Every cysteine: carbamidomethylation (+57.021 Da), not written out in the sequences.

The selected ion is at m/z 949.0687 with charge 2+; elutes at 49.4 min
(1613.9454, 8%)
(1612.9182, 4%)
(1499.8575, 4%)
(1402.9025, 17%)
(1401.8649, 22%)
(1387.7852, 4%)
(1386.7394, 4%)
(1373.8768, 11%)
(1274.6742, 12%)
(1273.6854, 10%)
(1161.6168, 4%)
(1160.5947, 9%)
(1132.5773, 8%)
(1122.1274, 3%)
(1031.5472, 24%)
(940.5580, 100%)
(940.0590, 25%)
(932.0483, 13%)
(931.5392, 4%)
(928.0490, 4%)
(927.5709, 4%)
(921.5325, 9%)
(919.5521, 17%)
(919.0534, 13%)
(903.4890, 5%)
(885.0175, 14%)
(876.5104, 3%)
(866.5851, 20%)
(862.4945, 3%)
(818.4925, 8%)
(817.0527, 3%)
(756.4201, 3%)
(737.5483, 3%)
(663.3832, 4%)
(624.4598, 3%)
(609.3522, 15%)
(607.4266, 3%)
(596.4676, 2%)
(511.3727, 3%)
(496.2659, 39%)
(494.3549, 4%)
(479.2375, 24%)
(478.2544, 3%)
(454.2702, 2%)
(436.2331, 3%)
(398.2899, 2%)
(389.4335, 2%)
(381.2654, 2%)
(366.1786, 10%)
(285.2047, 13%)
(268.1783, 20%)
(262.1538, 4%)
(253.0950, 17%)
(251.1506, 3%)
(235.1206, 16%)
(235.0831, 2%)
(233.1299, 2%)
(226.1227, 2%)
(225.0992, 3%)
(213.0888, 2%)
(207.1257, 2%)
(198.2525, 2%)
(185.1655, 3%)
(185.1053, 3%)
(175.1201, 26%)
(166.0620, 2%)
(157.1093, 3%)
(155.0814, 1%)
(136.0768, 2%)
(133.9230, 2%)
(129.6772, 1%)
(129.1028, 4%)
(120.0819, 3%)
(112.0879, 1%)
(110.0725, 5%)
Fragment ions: 175.1201 = y1 | 262.1538 = y2 | 496.2659 = y4 | 609.3522 = y5 | 756.4201 = y6 | 903.4890 = y7 | 1031.5472 = y8 | 1160.5947 = y9 | 1273.6854 = y10 | 1386.7394 = y11 | 1499.8575 = y12 | 1612.9182 = y13 | 885.0175 = y14 2+ | 285.2047 = b2 | 398.2899 = b3 | 511.3727 = b4 | 624.4598 = b5 | 737.5483 = b6 | 866.5851 = b7 | 1401.8649 = b11 | 818.4925 = b13 2+ | 157.1093 = y1-H2O | 478.2544 = y4-H2O | 479.2375 = y4-NH3 | 876.5104 = y14-NH3 2+ | 268.1783 = b2-NH3 | 381.2654 = b3-NH3 | 494.3549 = b4-NH3 | 607.4266 = b5-NH3 | 596.4676 = a5 | 1373.8768 = a11 | 940.0590 = p-H2O 2+ | 940.5580 = p-NH3 2+ | 207.1257 = int(PH-CO) | 225.0992 = int(HS) | 235.1206 = int(PH) | 110.0725 = H immonium | 112.0879 = R-NH3 immonium | 120.0819 = F immonium
Candidate: KRILLLEQFFLPHSR
Assignment confidence: 0.99
Modifications: none; Chemical formula: C90H145N25O20; Monoisotopic mass: 1896.1098 Da; Precursor mass error: +6.9 ppm; Explained intensity: 71%; Bond coverage: 13 of 14; Species: Homo sapiens; Observed mass: 1896.123 Da; Order taken from the database: P12-H13

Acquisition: Origin (species): Homo sapiens. Cleavage enzyme: trypsin. Precursor fragmentation: HCD.